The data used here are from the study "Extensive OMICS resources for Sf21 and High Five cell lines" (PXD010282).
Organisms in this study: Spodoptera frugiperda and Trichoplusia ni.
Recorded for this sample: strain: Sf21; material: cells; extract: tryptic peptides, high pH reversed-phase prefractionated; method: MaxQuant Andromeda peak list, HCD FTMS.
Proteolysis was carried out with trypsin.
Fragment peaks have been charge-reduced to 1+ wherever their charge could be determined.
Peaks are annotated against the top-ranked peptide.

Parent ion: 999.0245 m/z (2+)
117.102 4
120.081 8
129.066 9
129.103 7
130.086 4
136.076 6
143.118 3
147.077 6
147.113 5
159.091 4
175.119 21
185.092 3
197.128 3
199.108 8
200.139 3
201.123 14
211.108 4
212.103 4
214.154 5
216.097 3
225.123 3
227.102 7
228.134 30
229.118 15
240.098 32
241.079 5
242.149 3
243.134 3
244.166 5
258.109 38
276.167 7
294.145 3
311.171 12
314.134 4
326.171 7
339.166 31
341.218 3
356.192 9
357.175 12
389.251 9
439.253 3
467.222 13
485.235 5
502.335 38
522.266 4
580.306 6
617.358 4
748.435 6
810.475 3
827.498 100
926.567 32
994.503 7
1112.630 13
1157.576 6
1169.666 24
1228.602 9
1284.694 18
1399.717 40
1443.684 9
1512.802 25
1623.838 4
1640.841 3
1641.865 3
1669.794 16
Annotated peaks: y1+ +R = 175.119; y2+ +T = 276.167; y3+ +L = 389.251; y4+ +I = 502.335; y5+ +D = 617.358; y7+ +PL = 827.498; y8+ +V = 926.567; y10+ +GW = 1169.666; y11+ +D = 1284.694; y12+ +D = 1399.717; y13+ +I = 1512.802; b2+ +EQ = 258.109; b3+ +V = 357.175; b4+ +Q = 485.235; y7-NH3+ = 810.475; y14-NH3+ = 1623.838; b2-H2O+ = 240.098; b2-NH3+ = 241.079; b3-H2O+ = 339.166; b4-H2O+ = 467.222; b5-H2O+ = 580.306; int VP = 197.128; int QV-CO = 200.139; int ID-CO = 201.123; int QI-CO = 214.154; int QV = 228.134; int ID = 229.118; int QI = 242.149; int PLD = 326.171; int VQI = 341.218; int QVQ = 356.192; int PLDI = 439.253; immonium W = 159.091
Top candidate: EQVQIDDGWVPLDILTR (0.99)
Formula: C89H141N23O29
Precursor mass error: +3.9 ppm
Intensity explained: 75%
Backbone bonds with an ion: 13 of 16
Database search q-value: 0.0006
Source protein: La protein homolog (LOC118273541, A0A2H1VAV5)
Location: 53-69
Species: Spodoptera frugiperda
Measured neutral mass: 1996.034 Da
Order taken from the database: E1-Q2, G8-W9, P11-L12